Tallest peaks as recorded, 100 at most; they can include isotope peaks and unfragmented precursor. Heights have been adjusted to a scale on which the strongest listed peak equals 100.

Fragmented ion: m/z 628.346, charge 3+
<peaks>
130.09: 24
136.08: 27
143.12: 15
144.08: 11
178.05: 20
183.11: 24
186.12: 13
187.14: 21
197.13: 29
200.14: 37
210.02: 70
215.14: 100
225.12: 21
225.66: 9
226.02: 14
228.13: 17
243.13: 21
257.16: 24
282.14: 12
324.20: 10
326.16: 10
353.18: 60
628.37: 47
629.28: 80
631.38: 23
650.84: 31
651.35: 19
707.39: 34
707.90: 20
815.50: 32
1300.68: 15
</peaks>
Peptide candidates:
  EIQVIENNQALAD(cam)KLK, probability 0.30
  EIQVIENNQALADK(cam)LK, probability 0.05
Neutral mass: 1882.016 Da
Assigned peaks under the best match: 130.09 is y1-NH3; 200.14 is internal-QV-CO; 215.14 is a2; 225.12 is b2-H2O; 228.13 is internal-QV; 243.13 is b2; 353.18 is b3-H2O; 631.38 is y5; 650.84 is y11++; 707.39 is y12++; 1300.68 is y11

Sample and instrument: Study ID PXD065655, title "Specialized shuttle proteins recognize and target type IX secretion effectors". The material is from Flavobacterium johnsoniae. Experimental condition: strain: CJ1827 (streptomycin-resistant derivative of ATCC 17061); material: cell lysate; medium: Casitone Yeast Extract (CYE); extract: anti-GFP co-immunoprecipitation after DSSO cross-linking. The peptides come from proteins digested with trypsin. Acquired on Q Exactive Plus. The software merged each recognised isotope cluster into one peak at charge 1.